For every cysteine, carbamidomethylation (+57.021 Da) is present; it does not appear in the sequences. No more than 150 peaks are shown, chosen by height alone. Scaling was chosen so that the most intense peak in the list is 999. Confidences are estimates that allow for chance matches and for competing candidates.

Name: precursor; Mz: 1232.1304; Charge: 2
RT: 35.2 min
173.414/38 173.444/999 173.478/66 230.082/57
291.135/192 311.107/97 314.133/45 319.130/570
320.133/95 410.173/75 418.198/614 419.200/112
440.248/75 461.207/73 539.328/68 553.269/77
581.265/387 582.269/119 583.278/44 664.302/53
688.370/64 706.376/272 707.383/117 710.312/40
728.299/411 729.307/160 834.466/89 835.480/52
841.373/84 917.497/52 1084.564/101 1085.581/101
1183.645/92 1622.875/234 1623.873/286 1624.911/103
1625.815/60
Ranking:
1. [+26.0157]-YEVYM[+15.9949]LPTLQVSYKPTDFVK	weak, 40%
Peak assignments: a2 (291.135), internal YM[+15.9949] (311.107), internal PTD (314.133), b2 (319.130), b2 M+1 (320.133), internal VYM[+15.9949] (410.173), b3 (418.198), b3 M+1 (419.200), internal PTLQ (440.248), internal PTDF (461.207), a4 (553.269), b4 (581.265), b4 M+1 (582.269), b4 M+2 (583.278), b5-CH4SO (664.302), y6-H2O (688.370), y6 (706.376), y6 M+1 (707.383), b5 (728.299), b5 M+1 (729.307), y7 (834.466), b6 (841.373), y9 (1084.564), y10 (1183.645), y14 (1622.875), y14 M+1 (1623.873)

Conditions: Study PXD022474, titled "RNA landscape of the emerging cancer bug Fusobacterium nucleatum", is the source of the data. Sample organism: Fusobacterium nucleatum subsp. nucleatum ATCC 23726. The sample: strain: ATCC 23726. Digestion was done with trypsin. Instrument: Orbitrap Fusion (fragmentation by HCD).